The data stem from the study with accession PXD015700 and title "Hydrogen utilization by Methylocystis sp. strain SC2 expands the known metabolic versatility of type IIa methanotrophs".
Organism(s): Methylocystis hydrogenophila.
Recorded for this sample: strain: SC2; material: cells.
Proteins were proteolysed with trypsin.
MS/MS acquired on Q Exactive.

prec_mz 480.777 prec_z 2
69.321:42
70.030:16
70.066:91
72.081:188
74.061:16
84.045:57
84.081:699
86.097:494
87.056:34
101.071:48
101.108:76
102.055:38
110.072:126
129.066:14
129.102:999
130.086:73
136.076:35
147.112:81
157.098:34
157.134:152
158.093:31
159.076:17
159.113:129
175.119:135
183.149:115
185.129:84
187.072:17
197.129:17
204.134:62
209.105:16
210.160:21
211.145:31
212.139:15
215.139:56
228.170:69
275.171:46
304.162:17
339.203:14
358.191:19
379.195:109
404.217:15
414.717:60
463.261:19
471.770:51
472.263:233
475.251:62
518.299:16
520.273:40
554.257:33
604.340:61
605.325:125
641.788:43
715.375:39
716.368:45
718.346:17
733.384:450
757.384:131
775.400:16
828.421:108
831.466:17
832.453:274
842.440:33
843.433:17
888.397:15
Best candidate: KVQSTLQ(deam)R
Match confidence: secure, 99%
Modified residues: deamidation on Q7
Monoisotopic mass: 959.5400 Da
Share of listed intensity explained: 50%
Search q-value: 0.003
Observed mass: 959.539 Da
Order not shown by the fragments: T5-L6
Peak identities: 175.12 y1+ | 304.16 y2+ | 518.30 y4+ | 605.33 y5+ | 733.38 y6+ | 832.45 y7+ | 228.17 b2+ | 158.09 y1-NH3+ | 715.38 y6-H2O+ | 358.19 y6-H2O++ | 210.16 b2-H2O+ | 211.15 b2-NH3+ | 339.20 b3-NH3+ | 101.11 a1+ | 471.77 precursor-H2O++ | 472.26 precursor-NH3++ | 72.08 immonium V | 74.06 immonium T | 84.05 immonium Q-NH3 | 84.08 immonium K-NH3 | 86.10 immonium L/I | 101.07 immonium Q